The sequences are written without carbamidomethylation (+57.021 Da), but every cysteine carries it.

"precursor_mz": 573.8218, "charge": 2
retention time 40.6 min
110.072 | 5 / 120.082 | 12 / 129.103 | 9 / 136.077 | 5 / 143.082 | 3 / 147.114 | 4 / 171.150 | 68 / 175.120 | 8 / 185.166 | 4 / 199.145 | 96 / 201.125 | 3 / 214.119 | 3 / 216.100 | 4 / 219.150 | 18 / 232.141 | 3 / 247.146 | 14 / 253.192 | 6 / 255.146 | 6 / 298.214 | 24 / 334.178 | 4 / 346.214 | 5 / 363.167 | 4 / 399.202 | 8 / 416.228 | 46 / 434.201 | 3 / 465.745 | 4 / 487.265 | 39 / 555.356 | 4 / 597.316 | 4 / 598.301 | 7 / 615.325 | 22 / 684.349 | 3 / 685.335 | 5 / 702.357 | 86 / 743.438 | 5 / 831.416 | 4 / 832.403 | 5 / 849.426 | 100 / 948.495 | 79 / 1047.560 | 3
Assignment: VVVFSQAPSGR
Confidence: almost certain, 99%
Runners-up: nothing close
Elemental formula: C51H83N15O15
Calculated monoisotopic mass: 1145.6193 Da
Explained intensity: 92%
Organism: Homo sapiens
Ion assignments:
849.426 → y8
199.145 → b2
702.357 → y7
948.495 → y9
171.150 → a2
416.228 → y4
487.265 → y5
298.214 → b3
615.325 → y6
219.150 → int(VF-CO)
247.146 → int(VF)
120.082 → immonium F
399.202 → y4-NH3
175.120 → y1
598.301 → y6-NH3
832.403 → y8-NH3
346.214 → int(VVF)
685.335 → y7-NH3
465.745 → y9-H2O 2+
216.100 → int(SQ)
334.178 → int(VFS)
831.416 → y8-H2O
363.167 → int(FSQ)
597.316 → y6-H2O
232.141 → y2
684.349 → y7-H2O
1047.560 → y10

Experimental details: Derived from Homo sapiens. Fragmentation type: HCD.